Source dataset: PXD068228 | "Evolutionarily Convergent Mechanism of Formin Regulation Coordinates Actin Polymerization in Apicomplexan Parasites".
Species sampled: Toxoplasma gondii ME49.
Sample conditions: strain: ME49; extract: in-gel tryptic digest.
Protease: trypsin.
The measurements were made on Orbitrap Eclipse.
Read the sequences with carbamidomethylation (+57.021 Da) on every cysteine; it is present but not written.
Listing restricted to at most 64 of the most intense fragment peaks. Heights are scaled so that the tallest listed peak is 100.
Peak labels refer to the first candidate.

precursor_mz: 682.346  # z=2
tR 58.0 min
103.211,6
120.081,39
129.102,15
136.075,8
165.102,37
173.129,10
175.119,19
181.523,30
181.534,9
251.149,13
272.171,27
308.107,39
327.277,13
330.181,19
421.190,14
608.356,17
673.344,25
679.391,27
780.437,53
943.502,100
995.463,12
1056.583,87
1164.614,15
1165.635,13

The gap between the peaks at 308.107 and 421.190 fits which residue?
The peaks are 113.083 apart, matching leucine or isoleucine (L/I) with residue mass 113.084.

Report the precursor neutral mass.
Taking the proton mass 1.00728 off the m/z and then multiplying by 2 gives 1362.677 Da.

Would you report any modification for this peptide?
Modifications to report: none.

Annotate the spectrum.
175.119 = y1, 608.356 = y5, 679.391 = y6, 780.437 = y7, 943.502 = y8, 1056.583 = y9, 308.107 = b2, 421.190 = b3, 673.344 = precursor-H2O++, 120.081 = imm. F, 136.075 = imm. Y

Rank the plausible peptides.
FCLYTASAFKR
Est. probability: 99%
Alternative assignments: none found

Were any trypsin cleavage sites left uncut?
1 missed, following K10.

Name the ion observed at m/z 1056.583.
Identity of m/z 1056.583: y9 - the last 9 residues (LYTASAFKR), charge 1+.

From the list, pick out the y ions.
y1, y5, y6, y7, y8 and y9.

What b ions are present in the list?
b2 and b3.